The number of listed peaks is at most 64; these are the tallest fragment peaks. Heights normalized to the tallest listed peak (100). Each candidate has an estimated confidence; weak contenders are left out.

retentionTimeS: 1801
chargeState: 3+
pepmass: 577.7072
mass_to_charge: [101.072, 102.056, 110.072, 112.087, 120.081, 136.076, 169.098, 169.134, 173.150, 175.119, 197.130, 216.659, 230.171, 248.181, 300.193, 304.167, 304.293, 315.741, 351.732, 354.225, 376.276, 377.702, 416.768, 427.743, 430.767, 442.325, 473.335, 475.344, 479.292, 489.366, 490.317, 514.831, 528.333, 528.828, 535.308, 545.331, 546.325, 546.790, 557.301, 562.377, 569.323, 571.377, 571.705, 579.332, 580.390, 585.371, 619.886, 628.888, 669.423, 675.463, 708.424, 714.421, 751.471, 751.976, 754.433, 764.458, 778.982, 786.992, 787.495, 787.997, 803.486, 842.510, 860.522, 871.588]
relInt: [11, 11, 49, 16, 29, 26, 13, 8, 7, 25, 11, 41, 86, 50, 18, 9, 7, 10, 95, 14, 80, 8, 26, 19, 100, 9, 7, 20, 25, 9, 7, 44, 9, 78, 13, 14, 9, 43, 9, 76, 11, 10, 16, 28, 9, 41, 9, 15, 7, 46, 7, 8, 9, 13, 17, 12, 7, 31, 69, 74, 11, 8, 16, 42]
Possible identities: {"[TMT6plex]-SK[TMT6plex]GEPVISVK[TMT6plex]": 0.99}
Molecular formula: C70[13C]12H142N15[15N]3O21; Calculated monoisotopic mass: 1730.0911 Da; Share of listed intensity explained: 42%; Bonds covered: 6 of 9; Source protein: Scaffold attachment factor B2 (Safb2, A0A8I6AJV7); Species: Rattus norvegicus; Order taken from the database: S1-E4
Marked peaks:
imm. E	102.056
whole tag	230.171
VIS internal	300.193
y1	376.276
b4²⁺	430.767
y2	475.344
b5²⁺	479.292
b6²⁺	528.828
y3	562.377
precursor-H2O³⁺	571.705
b7²⁺	585.371
b8-H2O²⁺	619.886
b8²⁺	628.888
b9-H2O²⁺	669.423
y4	675.463
b4-H2O	842.510
b4	860.522
y6	871.588

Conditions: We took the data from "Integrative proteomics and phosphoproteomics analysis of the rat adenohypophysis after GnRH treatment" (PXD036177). The sample originates from Rattus norvegicus. The sample: material: adenohypophysis; multiplexed conditions: negative control and GnRH (gonadorelin) treated. Proteolysis was carried out with trypsin. Data were collected with HCD fragmentation on Q Exactive HF.